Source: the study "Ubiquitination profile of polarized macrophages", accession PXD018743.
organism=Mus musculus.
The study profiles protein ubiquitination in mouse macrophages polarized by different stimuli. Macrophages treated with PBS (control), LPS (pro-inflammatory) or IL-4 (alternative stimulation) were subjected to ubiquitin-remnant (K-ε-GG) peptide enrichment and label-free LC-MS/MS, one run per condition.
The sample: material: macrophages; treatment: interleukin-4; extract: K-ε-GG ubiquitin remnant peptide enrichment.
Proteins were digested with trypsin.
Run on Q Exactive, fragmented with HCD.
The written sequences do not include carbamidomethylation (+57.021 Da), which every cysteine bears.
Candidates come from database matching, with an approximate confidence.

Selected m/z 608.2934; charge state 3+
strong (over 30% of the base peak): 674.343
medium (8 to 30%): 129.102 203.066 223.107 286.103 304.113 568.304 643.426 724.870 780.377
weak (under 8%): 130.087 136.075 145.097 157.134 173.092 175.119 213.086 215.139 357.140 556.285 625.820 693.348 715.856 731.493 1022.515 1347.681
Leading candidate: SDTATPDIK[+114.0429]SHYAFR
P(correct): 99%
Modified residues: a diglycine remnant of ubiquitin on K9
Precursor error: -3.4 ppm
Share of listed intensity explained: 83%
Cleavages seen: 11 of 14
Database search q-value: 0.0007
Organism: Mus musculus
Precursor neutral mass: 1821.858 Da
Ions assigned: 674.343 -> y10++, 780.377 -> y6+, 286.103 -> b3-H2O+, 724.870 -> y11++, 568.304 -> y8++, 203.066 -> b2+, 304.113 -> b3+, 136.075 -> Imm-Y, 173.092 -> int. TA, 693.348 -> y5+, 556.285 -> y4+, 1022.515 -> y7+, 1347.681 -> y10+, 213.086 -> int. PD, 625.820 -> y9++, 175.119 -> y1+, 715.856 -> y11-H2O++, 357.140 -> b4-H2O+, 145.097 -> int. TA-CO